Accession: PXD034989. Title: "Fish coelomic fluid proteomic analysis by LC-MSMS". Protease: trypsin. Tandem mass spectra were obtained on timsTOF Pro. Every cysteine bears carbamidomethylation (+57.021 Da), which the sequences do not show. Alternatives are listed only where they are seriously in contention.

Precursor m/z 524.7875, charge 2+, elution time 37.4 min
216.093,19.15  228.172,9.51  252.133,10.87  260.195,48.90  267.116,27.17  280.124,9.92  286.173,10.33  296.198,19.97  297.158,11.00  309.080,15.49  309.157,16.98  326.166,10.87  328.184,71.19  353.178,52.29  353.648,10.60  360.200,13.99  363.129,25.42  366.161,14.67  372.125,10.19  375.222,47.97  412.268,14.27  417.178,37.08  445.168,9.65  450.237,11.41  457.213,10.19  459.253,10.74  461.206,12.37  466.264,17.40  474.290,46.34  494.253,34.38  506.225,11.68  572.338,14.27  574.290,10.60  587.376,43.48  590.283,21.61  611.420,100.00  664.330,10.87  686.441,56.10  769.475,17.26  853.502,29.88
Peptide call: TNM[Oxidation]VIVDIK 35% or TNM[Oxidation]VIVDLK 30% or TNM[Oxidation]VLVDIK 30%
Neutral mass: 1047.560 Da
Ions assigned for the leading candidate: 328.18 is int(IVD); 686.44 is y6+; 260.20 is y2+; 375.22 is y3+; 474.29 is y4+; 587.38 is y5+; 363.13 is b3+; 216.09 is b2+; 769.48 is y7-CH4SO+; 445.17 is b4-NH3+